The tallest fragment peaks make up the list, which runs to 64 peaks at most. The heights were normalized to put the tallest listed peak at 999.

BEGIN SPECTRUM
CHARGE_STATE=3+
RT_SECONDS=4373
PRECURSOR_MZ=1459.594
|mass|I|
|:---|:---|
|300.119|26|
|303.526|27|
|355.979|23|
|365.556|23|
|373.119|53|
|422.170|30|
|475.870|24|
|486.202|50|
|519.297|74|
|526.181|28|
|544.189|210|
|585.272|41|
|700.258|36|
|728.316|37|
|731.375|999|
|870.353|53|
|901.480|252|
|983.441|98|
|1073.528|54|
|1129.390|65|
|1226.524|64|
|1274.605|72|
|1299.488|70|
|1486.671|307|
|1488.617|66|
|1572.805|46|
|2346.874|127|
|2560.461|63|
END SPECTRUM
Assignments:
519.297: y4
731.375: y6 +PD
901.480: y8 +GI
1073.528: y10 +GD
1274.605: y12 +SN
1486.671: y14 +PD
700.258: b6
870.353: b8 +GI
983.441: b9 +L
1226.524: b11 +NE
1488.617: b13 +FD
300.119: internal PDS
373.119: internal PDC(cam)
486.202: internal IPDC(cam)
544.189: internal PDSED
585.272: internal PDC(cam)IV
Top hit: (pyro)-QDSDRDGILNEFDDDDDNDGIPDSEDPDSNGDGIPDC(cam)IVK (90%)
Bond coverage: 11 of 39
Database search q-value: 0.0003
Measured neutral mass: 4375.760 Da

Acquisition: The sample was sourced from Schistosoma mansoni. Experimental condition: material: esophageal fragment; time: adult, 45 days after mouse infection. The protein sample was treated with trypsin for digestion.